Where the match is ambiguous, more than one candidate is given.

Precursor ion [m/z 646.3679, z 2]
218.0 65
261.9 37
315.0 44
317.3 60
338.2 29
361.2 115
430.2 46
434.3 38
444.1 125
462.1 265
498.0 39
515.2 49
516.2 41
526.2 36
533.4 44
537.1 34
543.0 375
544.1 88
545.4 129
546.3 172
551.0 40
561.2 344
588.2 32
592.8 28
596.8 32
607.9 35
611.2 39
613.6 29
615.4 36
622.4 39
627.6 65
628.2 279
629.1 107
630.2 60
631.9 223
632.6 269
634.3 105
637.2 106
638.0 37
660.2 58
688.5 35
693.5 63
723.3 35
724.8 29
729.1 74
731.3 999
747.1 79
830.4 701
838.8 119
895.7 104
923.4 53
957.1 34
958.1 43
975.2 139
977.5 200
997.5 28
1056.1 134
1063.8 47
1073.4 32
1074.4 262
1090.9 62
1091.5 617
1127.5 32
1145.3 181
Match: SINFVVSDLVAK (confidence 0.99)
PTMs: none; Elemental formula: C59H98N14O18; Theoretical neutral mass: 1290.7184 Da; Precursor mass error: +2.2 ppm; Explained intensity: 65%; Cleavages seen: 10 of 11; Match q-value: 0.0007; Neutral mass: 1290.721 Da; Order not fixed by the main ion series: S1-I2
Ions assigned:
218.0  y2
317.3  y3
430.2  y4
545.4  y5
731.3  y7
830.4  y8
977.5  y9
1091.5  y10
546.3  y10^2
315.0  b3
462.1  b4
561.2  b5
660.2  b6
747.1  b7
975.2  b9
1074.4  b10
1145.3  b11
1073.4  y10-18
444.1  b4-18
543.0  b5-18
729.1  b7-18
1127.5  b11-18
637.2  prec-18^2

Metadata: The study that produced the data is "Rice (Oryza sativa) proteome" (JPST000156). The sample was prepared from Oryza sativa. The sample: material: undifferentiated cultured cells; extract: tryptic digest; fraction: SCX flow-through. Digested with trypsin. The measurements used LTQ Orbitrap as the mass spectrometer and CID for fragmentation. Low-resolution MS/MS; allow 0.5 m/z on fragment masses.